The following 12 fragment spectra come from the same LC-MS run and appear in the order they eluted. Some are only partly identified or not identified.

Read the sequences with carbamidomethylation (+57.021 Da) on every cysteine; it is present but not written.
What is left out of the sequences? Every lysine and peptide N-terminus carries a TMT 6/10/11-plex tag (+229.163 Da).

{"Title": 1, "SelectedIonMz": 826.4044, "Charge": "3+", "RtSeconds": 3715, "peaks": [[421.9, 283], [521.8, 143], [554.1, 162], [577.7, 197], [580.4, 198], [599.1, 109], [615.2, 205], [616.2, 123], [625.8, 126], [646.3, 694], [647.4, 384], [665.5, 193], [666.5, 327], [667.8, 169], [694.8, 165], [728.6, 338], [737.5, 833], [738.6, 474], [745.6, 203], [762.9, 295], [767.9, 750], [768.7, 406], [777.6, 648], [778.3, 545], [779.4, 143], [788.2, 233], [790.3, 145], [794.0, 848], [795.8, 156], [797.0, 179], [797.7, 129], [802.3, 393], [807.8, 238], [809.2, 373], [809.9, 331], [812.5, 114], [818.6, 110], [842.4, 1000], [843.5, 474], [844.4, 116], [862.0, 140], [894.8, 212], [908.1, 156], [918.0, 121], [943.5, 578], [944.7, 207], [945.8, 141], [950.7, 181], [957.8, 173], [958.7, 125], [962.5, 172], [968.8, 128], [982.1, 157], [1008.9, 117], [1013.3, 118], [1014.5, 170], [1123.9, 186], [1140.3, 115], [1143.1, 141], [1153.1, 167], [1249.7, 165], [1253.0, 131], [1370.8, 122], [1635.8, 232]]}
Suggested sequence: S[Phospho]PTAAPQQSASQATPVTQGQGR
Certainty: 65%
Other possibilities: SPT[Phospho]AAPQQSASQATPVTQGQGR [25%]
Assignments for the leading candidate: 421.9 is y8++ | 615.2 is y12++ | 646.3 is y6 | 647.4 is y6 13C | 666.5 is b4 | 694.8 is y14++ | 737.5 is b5 | 738.6 is b5 13C | 745.6 is y7 | 767.9 is b13++ | 794.0 is parent-H3PO4+++ | 809.2 is b14-H2O++ | 818.6 is b14++ | 842.4 is y8 | 843.5 is y8 13C | 862.0 is y17-H2O++ | 918.0 is b17-H3PO4++ | 943.5 is y9 | 962.5 is b7 | 982.1 is b18-H3PO4++ | 1014.5 is y10 | 1123.9 is b20++ | 1143.1 is b21-H2O++ | 1635.8 is b14

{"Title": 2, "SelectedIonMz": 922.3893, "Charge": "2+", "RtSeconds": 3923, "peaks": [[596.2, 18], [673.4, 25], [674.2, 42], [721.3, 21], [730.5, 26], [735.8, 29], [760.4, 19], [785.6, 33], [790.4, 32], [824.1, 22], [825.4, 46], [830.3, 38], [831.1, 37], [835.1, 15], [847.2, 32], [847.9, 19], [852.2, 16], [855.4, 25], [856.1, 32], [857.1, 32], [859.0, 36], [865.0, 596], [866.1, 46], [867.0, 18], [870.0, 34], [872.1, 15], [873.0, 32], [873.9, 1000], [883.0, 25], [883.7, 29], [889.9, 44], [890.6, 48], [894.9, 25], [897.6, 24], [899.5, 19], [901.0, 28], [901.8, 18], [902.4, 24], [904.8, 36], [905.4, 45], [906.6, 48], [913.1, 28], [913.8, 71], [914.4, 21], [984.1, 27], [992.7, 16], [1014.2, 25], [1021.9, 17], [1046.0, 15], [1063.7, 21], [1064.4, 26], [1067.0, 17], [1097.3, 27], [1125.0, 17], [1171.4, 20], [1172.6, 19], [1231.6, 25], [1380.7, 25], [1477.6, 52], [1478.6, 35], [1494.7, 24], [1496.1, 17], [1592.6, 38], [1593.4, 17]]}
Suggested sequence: NVTESSS[Phospho]FSGGDNPH
Certainty: 35%
Other possibilities: NVTESSSFS[Phospho]GGDNPH [5%]
Assignments for the leading candidate: 596.2 is y6 | 673.4 is b4 | 1063.7 is b8-H3PO4 | 1477.6 is b12 | 1478.6 is b12 13C

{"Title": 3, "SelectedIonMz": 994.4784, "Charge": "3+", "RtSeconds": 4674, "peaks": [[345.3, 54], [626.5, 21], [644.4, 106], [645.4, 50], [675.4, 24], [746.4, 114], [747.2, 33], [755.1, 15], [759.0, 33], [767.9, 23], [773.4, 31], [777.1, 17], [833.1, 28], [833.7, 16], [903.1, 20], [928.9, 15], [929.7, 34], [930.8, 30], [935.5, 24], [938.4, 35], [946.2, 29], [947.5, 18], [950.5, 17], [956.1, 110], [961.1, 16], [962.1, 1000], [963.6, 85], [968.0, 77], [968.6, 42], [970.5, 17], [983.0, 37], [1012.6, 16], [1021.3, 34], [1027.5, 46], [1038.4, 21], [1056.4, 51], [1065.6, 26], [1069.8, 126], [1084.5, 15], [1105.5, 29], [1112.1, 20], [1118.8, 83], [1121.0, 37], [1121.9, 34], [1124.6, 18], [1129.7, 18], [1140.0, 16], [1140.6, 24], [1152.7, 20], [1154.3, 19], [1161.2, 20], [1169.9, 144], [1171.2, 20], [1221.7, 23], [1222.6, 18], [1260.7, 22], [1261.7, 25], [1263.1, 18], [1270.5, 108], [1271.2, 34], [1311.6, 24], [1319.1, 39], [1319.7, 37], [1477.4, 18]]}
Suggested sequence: SVTSAAPPSPATTHQHS[Phospho]LEEPSN[Deamidated]GIR
Certainty: 75%
Assignments: 345.3 is y3 | 644.4 is y6 | 645.4 is y6 13C | 746.4 is b6 | 747.2 is b6 13C | 759.0 is b14-H2O++ | 767.9 is b14++ | 773.4 is y7 | 962.1 is parent-H3PO4+++ | 1027.5 is b9 | 1056.4 is b19-H3PO4++ | 1069.8 is y19++ or y20-H3PO4++ | 1084.5 is y10-H3PO4 | 1118.8 is y20++ | 1121.0 is b20-H3PO4++ | 1140.6 is y22-H3PO4++ | 1169.9 is b20++ | 1221.7 is y11-H3PO4 | 1222.6 is y11-H3PO4 13C | 1261.7 is b22++ | 1270.5 is b23-H3PO4++ | 1319.1 is b23++

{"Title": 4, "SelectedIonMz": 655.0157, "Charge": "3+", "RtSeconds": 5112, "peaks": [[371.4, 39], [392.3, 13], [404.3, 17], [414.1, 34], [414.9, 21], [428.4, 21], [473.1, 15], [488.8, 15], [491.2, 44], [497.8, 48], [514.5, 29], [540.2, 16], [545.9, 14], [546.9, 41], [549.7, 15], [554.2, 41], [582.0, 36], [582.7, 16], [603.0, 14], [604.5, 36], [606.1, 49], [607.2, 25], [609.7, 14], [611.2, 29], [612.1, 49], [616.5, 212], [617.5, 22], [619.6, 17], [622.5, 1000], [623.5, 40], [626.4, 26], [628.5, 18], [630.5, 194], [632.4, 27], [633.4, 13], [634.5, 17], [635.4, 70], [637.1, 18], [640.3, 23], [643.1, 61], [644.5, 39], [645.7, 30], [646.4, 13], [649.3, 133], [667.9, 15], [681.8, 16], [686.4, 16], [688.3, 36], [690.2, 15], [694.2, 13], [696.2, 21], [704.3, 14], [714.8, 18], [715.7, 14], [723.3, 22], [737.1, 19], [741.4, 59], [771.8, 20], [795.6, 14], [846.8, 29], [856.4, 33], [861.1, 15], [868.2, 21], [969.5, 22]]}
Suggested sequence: RGSGT[Phospho]LLLDHISQTR
Certainty: 55%
Other possibilities: RGS[Phospho]GTLLLDHISQTR [40%]
Assignments for the leading candidate: 491.2 is y4 | 497.8 is b7++ | 622.5 is parent-H3PO4+++ | 649.3 is parent-H2O+++ | 741.4 is y6 | 856.4 is y7 | 969.5 is y8

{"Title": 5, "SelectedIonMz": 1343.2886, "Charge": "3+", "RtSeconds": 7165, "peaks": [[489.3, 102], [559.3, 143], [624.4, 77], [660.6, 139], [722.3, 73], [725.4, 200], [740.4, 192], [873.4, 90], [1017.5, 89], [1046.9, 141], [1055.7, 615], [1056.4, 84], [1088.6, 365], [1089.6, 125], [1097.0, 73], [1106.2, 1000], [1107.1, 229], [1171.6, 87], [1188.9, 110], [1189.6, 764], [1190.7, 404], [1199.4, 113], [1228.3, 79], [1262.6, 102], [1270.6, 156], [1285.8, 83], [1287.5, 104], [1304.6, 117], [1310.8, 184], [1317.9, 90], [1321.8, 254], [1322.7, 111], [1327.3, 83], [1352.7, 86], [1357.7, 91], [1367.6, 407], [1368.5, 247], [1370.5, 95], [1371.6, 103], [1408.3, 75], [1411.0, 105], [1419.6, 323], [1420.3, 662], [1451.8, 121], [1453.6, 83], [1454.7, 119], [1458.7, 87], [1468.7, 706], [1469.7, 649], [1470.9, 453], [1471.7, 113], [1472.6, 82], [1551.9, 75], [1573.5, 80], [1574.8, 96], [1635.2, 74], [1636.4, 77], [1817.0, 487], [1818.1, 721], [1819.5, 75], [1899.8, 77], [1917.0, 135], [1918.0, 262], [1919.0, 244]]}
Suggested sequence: SATPATDGSATPATDGSVTPATDGSITPATDGS[Phospho]VTPATDR isolated at M+1
Certainty: 35%
Other possibilities: SATPATDGSATPATDGSVTPATDGSITPATDGSVT[Phospho]PATDR isolated at M+1 [35%]; SATPATDGSATPATDGSVTPATDGSITPAT[Phospho]DGSVTPATDR isolated at M+1 [10%]
Assignments for the leading candidate: 489.3 is b3 | 559.3 is y5 | 740.4 is b6-H2O | 873.4 is b7 | 1017.5 is b9 | 1055.7 is y21++ | 1088.6 is b10 | 1089.6 is b10 13C | 1097.0 is y22-H2O++ | 1106.2 is y22++ | 1189.6 is b11 | 1190.7 is b11 13C | 1199.4 is y11 | 1270.6 is y12 | 1321.8 is b27-H2O++ | 1357.7 is b13 | 1367.6 is y13 | 1368.5 is y13 13C | 1371.6 is y28++ | 1419.6 is y29++ | 1458.7 is b14 | 1468.7 is y14 | 1469.7 is y14 13C | 1817.0 is b18 | 1899.8 is b19-H2O | 1918.0 is b19 | 1919.0 is b19 13C

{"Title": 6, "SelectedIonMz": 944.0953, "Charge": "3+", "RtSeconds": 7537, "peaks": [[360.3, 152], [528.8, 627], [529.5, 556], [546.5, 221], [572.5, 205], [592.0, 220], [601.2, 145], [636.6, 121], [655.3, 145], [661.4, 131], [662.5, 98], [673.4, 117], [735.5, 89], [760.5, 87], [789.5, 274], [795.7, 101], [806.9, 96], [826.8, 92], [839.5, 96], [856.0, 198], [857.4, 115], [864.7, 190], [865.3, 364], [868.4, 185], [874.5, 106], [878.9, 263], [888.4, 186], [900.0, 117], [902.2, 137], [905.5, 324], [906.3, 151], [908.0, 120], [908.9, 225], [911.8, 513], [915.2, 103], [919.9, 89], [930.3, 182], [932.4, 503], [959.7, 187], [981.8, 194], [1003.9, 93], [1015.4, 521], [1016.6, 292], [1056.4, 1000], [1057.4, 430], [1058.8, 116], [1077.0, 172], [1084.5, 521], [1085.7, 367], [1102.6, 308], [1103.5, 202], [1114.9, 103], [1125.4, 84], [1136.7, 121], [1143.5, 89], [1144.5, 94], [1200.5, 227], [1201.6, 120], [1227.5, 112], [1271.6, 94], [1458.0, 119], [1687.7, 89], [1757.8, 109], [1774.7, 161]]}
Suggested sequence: LQST[Phospho]EFSPSGSEAGSPGLQN[Deamidated]GEGQR
Certainty: 30%
Assignments: 360.3 is y3 | 528.8 is y10++ | 546.5 is y5 | 572.5 is y11++ | 601.2 is y12++ | 636.6 is y13++ | 661.4 is y6 | 735.5 is y15-H2O++ | 789.5 is y7 | 795.7 is b14-H3PO4++ | 806.9 is b13-H2O++ | 856.0 is y18-H2O++ | 865.3 is y18++ | 868.4 is b5 | 878.9 is b15-H2O++ | 911.8 is parent-H3PO4+++ | 959.7 is y9 | 1015.4 is b6 | 1056.4 is y10 | 1057.4 is y10 13C | 1084.5 is b7-H2O | 1102.6 is b7 | 1103.5 is b7 13C | 1143.5 is y11 | 1200.5 is y12 | 1201.6 is y12 13C | 1271.6 is y13 | 1687.7 is b14 | 1774.7 is b15

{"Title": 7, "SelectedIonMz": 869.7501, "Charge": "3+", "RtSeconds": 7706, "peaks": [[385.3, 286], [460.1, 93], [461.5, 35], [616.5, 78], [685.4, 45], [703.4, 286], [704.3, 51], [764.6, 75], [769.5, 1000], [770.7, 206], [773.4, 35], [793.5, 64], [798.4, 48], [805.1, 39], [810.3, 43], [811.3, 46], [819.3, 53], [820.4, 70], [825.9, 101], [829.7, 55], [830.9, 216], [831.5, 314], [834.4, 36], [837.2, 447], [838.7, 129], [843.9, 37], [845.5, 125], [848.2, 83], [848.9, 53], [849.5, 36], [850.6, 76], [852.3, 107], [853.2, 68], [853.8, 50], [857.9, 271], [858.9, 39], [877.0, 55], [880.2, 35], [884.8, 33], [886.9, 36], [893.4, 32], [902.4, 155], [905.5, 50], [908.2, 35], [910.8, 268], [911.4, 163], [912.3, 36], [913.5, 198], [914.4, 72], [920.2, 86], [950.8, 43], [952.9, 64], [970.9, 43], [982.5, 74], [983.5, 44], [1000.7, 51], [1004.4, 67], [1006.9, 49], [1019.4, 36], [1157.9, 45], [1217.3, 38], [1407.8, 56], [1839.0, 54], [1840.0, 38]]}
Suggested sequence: DVATSPISPTEN[Deamidated]NT[Phospho]TPPDALTR
Certainty: 40%
Other possibilities: DVATSPISPTENN[Deamidated]T[Phospho]TPPDALTR [35%]
Assignments for the leading candidate: 385.3 is y7++ | 460.1 is y4 | 616.5 is b4 | 685.4 is b5-H2O | 703.4 is b5 | 704.3 is b5 13C | 769.5 is y7 | 770.7 is y7 13C | 820.4 is b14-H3PO4++ | 837.2 is parent-H3PO4+++ | 838.7 is y15-H2O++ | 848.2 is y15++ | 910.8 is b15-H2O++ | 913.5 is b7 | 914.4 is b7 13C | 920.2 is b15++ | 952.9 is y17++ | 982.5 is b8-H2O | 983.5 is b8-H2O 13C | 1000.7 is b8 | 1217.3 is b21++

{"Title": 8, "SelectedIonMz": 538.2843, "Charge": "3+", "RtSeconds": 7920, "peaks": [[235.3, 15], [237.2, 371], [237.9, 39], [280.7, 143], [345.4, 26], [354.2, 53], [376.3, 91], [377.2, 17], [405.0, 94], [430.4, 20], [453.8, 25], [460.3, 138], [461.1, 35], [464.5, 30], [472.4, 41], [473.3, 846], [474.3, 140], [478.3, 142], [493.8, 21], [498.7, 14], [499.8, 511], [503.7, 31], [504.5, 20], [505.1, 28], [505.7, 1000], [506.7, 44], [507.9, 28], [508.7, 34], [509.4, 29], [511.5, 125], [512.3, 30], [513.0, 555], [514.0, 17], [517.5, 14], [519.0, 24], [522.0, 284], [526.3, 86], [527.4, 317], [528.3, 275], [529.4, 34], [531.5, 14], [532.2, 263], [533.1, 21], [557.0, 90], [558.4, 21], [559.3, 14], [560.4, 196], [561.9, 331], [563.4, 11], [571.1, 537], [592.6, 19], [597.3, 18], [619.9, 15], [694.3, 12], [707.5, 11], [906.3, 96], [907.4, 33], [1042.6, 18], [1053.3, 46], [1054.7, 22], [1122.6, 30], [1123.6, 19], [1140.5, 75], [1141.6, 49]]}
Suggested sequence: SIS[Phospho]PPDFSPK
Certainty: 95%
Other possibilities: S[Phospho]ISPPDFSPK [5%]
PTMs: phosphorylation on S3; Bonds covered: 6 of 9; Specificity: one end was not made by the enzyme
Assignments for the leading candidate: 237.2 is y2++ | 280.7 is y3++ | 354.2 is y4++ | 376.3 is y1 | 377.2 is y1 13C | 405.0 is b6-H3PO4++ | 453.8 is b6++ | 460.3 is y6++ | 473.3 is y2 | 474.3 is y2 13C | 478.3 is b7-H3PO4++ | 499.8 is y7-H2O++ | 505.7 is parent-H3PO4+++ | 508.7 is y7++ | 522.0 is b8-H3PO4++ | 527.4 is b7++ | 532.2 is parent-H2O+++ | 560.4 is y3 | 561.9 is b8-H2O++ | 571.1 is b8++ | 597.3 is b3 | 694.3 is b4 | 906.3 is b6 | 907.4 is b6 13C | 1042.6 is b8-H3PO4 | 1053.3 is b7 | 1140.5 is b8 | 1141.6 is b8 13C

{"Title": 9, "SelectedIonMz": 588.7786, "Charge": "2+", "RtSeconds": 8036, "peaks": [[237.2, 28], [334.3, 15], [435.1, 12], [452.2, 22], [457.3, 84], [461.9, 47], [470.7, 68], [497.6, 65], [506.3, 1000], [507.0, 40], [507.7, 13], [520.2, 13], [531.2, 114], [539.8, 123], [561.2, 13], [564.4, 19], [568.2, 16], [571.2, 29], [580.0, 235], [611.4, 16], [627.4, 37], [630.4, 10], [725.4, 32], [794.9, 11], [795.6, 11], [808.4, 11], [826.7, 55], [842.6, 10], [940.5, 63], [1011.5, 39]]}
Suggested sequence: S[Phospho]QSLTNAF
Certainty: 55%
Other possibilities: SQS[Phospho]LTNAF [40%]
Assignments for the leading candidate: 237.2 is y2 | 452.2 is y4 | 539.8 is parent-H3PO4++ | 580.0 is parent-H2O++ | 627.4 is b4-H3PO4 | 725.4 is b4 | 842.6 is b6-H3PO4 | 940.5 is b6 | 1011.5 is b7

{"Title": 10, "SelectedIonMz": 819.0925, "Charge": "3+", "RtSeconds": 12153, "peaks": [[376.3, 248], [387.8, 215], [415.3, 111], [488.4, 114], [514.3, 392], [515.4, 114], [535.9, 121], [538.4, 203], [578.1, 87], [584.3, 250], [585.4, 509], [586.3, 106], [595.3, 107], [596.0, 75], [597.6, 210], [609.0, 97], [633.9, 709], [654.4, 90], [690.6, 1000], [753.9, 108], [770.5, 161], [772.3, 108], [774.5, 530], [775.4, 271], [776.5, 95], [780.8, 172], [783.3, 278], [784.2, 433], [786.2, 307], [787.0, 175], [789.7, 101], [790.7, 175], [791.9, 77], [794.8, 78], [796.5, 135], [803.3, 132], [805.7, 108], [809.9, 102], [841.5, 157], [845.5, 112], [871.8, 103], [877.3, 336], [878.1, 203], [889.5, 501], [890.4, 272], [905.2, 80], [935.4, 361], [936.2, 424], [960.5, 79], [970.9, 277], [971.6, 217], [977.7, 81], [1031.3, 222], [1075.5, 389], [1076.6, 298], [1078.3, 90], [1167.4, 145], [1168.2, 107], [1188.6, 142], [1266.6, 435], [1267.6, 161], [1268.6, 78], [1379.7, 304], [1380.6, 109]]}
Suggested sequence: ISVGS[Phospho]DADLVIWDPDSVK isolated at M+1
Certainty: 80%
Other possibilities: IS[Phospho]VGSDADLVIWDPDSVK isolated at M+1 [15%]
Assignments for the leading candidate: 376.3 is y1 | 387.8 is y5++ | 538.4 is y7++ | 584.3 is b9++ | 633.9 is b10++ | 690.6 is b11++ | 774.5 is y5 | 775.4 is y5 13C | 783.3 is b12++ | 786.2 is parent-H3PO4+++ | 841.5 is b7-H3PO4 | 889.5 is y6 | 890.4 is y6 13C | 935.4 is y14++ | 1075.5 is y7 | 1076.6 is y7 13C | 1188.6 is y8 | 1266.6 is b10 | 1267.6 is b10 13C | 1379.7 is b11 | 1380.6 is b11 13C

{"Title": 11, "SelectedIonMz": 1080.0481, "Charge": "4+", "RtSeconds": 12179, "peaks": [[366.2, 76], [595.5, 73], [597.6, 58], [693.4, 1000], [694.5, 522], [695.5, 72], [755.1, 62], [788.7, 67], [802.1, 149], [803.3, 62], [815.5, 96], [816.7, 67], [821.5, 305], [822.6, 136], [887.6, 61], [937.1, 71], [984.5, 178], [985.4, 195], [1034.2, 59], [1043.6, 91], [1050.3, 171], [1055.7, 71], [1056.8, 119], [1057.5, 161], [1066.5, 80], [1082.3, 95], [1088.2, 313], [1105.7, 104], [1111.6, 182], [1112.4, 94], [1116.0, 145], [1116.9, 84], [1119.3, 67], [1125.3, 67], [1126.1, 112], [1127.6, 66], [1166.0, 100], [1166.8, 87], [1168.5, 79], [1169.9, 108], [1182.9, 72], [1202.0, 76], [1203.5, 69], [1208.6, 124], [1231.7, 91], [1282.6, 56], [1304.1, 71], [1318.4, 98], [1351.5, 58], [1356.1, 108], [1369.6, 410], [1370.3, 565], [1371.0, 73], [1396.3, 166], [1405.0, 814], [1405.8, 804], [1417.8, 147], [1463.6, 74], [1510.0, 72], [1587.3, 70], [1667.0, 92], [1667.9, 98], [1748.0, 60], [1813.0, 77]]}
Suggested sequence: ENIWDGVTTKTFCGT[Phospho]PDYIAPEIIAYQPYGK isolated at M+2
Certainty: 50%
Other possibilities: ENIWDGVTTKT[Phospho]FCGTPDYIAPEIIAYQPYGK isolated at M+2 [15%]; ENIWDGVTTKTFCGTPDY[Phospho]IAPEIIAYQPYGK isolated at M+2 [10%]; ENIWDGVTT[Phospho]KTFCGTPDYIAPEIIAYQPYGK isolated at M+2 [5%]
Assignments for the leading candidate: 693.4 is y4 | 694.5 is y4 13C | 802.1 is b10++ | 821.5 is y5 | 822.6 is y5 13C | 887.6 is b5 | 984.5 is y6 | 985.4 is y15++ | 1034.2 is y16++ | 1043.6 is b7 | 1055.7 is y7 | 1127.6 is b8-NH3 | 1168.5 is y8 | 1356.1 is b20-H3PO4++ | 1369.6 is b19++ | 1405.0 is b20++ | 1748.0 is b26++

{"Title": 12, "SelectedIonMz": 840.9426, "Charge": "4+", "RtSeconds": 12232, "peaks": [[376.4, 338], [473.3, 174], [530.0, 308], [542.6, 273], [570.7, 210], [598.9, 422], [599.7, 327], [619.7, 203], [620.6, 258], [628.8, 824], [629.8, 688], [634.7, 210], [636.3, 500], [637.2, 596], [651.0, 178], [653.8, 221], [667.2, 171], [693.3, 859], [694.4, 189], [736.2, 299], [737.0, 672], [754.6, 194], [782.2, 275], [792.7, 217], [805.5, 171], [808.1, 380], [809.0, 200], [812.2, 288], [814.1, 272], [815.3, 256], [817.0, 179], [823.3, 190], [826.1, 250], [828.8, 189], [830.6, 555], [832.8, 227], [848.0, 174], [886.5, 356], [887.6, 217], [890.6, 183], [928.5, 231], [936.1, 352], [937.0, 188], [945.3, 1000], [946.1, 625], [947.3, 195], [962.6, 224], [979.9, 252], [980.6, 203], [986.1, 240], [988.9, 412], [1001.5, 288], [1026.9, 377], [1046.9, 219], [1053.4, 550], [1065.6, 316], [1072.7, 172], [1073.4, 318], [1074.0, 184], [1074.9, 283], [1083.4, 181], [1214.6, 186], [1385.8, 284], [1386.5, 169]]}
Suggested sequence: ETEALLQSIGISPEPPLVPTPM[Oxidation]S[Phospho]PSSK isolated at M+1
Certainty: 35%
Other possibilities: ETEALLQSIGISPEPPLVPTPM[Oxidation]SPSS[Phospho]K isolated at M+1 [15%]; ETEALLQSIGISPEPPLVPTPM[Oxidation]SPS[Phospho]SK isolated at M+1 [10%]
Assignments for the leading candidate: 376.4 is y1 | 530.0 is y7++ | 628.8 is y9++ | 886.5 is b6 | 887.6 is b6 13C | 945.3 is y15++ | 988.9 is y16++ | 1073.4 is y18++ | 1214.6 is b9 | 1386.5 is y24++

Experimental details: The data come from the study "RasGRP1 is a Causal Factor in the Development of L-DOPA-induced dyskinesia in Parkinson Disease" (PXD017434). The origin of the sample is Mus musculus. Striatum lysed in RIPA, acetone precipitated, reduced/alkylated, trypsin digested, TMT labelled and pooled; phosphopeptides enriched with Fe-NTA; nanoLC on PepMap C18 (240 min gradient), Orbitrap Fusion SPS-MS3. Sample details: material: striatum; treatment: L-DOPA; extract: phosphopeptide enrichment (Fe-NTA). The proteins had been digested by trypsin. The peptide ions were fragmented by CID; the mass spectrometer was Orbitrap Fusion. Fragment tolerance: 0.5 m/z.